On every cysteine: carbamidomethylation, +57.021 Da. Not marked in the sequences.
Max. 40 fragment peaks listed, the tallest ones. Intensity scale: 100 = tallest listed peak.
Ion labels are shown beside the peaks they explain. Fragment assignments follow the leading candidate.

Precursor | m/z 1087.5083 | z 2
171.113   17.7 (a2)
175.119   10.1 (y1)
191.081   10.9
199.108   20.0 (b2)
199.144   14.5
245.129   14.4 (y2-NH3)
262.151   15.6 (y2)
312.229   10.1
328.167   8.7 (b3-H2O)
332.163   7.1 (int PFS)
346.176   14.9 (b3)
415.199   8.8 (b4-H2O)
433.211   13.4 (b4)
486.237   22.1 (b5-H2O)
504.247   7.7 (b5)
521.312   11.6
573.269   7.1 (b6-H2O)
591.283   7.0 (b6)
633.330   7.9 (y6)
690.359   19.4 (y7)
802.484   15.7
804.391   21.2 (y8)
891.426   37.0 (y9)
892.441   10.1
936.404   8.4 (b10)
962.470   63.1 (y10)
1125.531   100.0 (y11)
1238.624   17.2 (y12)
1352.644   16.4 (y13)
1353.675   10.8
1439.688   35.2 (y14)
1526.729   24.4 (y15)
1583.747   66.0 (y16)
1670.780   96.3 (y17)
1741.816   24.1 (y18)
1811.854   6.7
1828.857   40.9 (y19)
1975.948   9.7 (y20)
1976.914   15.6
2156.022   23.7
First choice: TPFSASGSSNIYASNGGSNISR, probability 99%
PTMs: none
Calculated monoisotopic mass: 2173.0036 Da
Precursor mass error: -0.7 ppm
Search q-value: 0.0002
Species: Streptomyces rimosus
Order taken from the database: T1-P2, G17-I20

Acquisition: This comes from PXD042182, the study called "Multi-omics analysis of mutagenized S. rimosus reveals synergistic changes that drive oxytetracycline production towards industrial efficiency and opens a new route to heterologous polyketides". The sample was taken from Streptomyces rimosus subsp. rimosus. Sample details: material: cells. The protease used was trypsin. The experiment used Q Exactive HF as its mass spectrometer. Fragment peaks have been charge-reduced to 1+ wherever their charge could be determined.